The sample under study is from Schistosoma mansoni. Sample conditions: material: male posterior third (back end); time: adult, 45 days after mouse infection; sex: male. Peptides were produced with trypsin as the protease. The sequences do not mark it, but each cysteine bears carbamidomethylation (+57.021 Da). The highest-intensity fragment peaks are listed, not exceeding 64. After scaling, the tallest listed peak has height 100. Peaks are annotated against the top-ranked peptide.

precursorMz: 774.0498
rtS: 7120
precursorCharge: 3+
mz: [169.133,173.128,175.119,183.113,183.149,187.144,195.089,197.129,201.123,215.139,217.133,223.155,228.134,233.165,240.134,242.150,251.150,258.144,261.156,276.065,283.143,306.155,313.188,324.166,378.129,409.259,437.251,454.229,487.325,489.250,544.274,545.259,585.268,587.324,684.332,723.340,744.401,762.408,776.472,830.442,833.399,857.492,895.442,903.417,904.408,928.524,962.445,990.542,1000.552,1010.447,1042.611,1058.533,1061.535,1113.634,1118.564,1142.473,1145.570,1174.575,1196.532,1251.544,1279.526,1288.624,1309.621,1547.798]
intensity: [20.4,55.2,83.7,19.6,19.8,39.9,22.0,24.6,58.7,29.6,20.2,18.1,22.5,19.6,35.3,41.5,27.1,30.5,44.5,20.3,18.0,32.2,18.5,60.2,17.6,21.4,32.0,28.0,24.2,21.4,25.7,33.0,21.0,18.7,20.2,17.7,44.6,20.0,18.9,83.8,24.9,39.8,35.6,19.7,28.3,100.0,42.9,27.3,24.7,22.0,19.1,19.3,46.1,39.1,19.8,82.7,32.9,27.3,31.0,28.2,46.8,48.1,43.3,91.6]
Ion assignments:
175.119,y1 +R
744.401,y6
857.492,y7 +L
928.524,y8 +A
1061.535,y18++
1142.473,b10
1279.526,b11 +H
1251.544,a11
313.188,int. LAQ
Best candidate: [-17.0265]-QSIETHSNFDHIALAQQLER - 0.90
Theoretical neutral mass: 2319.1244 Da; Explained intensity: 23%; Protein's organism: Schistosoma mansoni; Observed mass: 2319.128 Da